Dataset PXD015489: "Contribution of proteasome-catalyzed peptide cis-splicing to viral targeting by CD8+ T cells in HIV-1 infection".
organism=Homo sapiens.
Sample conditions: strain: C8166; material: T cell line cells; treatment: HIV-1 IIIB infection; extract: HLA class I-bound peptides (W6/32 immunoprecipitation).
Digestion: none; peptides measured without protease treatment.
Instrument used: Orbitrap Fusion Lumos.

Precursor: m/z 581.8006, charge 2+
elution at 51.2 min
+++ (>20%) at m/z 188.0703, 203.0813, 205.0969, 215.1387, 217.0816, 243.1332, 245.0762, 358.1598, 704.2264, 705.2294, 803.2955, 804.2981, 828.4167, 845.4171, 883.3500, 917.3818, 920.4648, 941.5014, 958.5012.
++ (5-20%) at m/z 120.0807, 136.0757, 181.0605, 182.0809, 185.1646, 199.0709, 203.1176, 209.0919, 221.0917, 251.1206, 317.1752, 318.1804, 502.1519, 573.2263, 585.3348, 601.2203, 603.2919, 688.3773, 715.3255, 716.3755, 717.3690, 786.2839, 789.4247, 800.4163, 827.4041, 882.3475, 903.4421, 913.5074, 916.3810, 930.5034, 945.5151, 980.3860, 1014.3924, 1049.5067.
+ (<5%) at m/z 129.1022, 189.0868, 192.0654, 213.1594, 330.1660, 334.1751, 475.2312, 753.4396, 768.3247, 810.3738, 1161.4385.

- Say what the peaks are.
  205.0969 y1; 318.1804 y2; 688.3773 y5; 789.4247 y6; 920.4648 y7; 1049.5067 y8; 243.1332 b2; 845.4171 b7; 958.5012 b8; 903.4421 y7-NH3; 827.4041 b7-H2O; 215.1387 a2; 930.5034 a8; 475.2312 internal-MTNK

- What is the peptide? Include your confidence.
  LEMTNKQLW, 99%

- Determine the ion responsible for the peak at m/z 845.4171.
  Peak m/z 845.4171 -> b7: the first 7 residues (LEMTNKQ), charge 1+.

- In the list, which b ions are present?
  b2, b7 and b8.